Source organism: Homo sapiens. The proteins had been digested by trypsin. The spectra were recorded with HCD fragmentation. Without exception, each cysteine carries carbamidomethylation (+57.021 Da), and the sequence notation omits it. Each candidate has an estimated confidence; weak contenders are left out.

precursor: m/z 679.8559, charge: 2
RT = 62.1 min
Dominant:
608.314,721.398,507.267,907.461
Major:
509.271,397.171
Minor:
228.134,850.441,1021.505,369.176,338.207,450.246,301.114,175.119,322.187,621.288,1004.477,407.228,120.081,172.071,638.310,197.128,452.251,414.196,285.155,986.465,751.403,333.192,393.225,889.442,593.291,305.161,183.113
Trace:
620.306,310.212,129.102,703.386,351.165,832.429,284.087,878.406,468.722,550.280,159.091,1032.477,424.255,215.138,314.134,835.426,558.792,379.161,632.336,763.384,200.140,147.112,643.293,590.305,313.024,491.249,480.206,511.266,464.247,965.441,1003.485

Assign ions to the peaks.
175.119	y1+ +R
322.187	y2+ +F
393.225	y3+ +A
450.246	y4+ +G
507.267	y5+ +G
608.314	y6+ +T
721.398	y7+ +L
850.441	y8+ +E
907.461	y9+ +G
1021.505	y10+ +N
338.207	b3+ +[Gln->pyro-Glu]-QIL
452.251	b4+ +N
509.271	b5+ +G
638.310	b6+ +E
751.403	b7+ +L
305.161	y2-NH3+
590.305	y6-H2O+
703.386	y7-H2O+
832.429	y8-H2O+
1003.485	y10-H2O+
1004.477	y10-NH3+
558.792	y11-H2O++
620.306	b6-H2O+
621.288	b6-NH3+
835.426	b8-NH3+
197.128	a2+
310.212	a3+
424.255	a4+
172.071	internal-NG
200.140	internal-LN-CO
215.138	internal-LT
228.134	internal-LN
285.155	internal-LNG
301.114	internal-NGE
414.196	internal-LNGE
120.081	F immonium

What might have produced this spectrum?
[Gln->pyro-Glu]-QILNGELTGGAFR - 0.99

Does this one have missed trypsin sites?
None present.

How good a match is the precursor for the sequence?
The m/z calculates to 679.8568, so the error is -1.3 ppm.

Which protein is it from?
Oxysterol-binding protein-related protein 6 (OSBPL6, Q9BZF3), residues 540 to 552.

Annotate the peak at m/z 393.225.
m/z 393.225, ion y3+, the last 3 residues (AFR), charge 1+.